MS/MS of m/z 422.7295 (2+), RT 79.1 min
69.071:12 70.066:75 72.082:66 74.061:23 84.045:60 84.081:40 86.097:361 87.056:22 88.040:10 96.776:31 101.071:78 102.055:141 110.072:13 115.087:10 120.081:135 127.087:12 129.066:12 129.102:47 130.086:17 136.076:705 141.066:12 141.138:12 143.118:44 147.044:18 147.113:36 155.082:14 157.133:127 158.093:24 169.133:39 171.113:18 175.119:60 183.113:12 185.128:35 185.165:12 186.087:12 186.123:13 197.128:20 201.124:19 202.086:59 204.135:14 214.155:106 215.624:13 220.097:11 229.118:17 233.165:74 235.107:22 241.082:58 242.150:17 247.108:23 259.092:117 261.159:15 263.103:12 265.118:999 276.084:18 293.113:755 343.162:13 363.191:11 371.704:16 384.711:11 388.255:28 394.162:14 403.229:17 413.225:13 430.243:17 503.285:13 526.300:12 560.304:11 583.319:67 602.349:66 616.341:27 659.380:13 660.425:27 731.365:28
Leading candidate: IDNVLDR
Probability: 0.45
Next best: none close
Observed mass: 843.444 Da
Labelled peaks: 175.12 = y1, 403.23 = y3, 616.34 = y5, 731.37 = y6, 229.12 = b2, 343.16 = b3, 158.09 = y1-17, 201.12 = a2, 72.08 = imm. V, 86.10 = imm. L/I, 87.06 = imm. N, 88.04 = imm. D

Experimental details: Recorded for this sample: organism: Synechococcus; treatment: cyanophage infection. Digestion was done with trypsin. Instrument used: Q Exactive. Fragmentation used: HCD.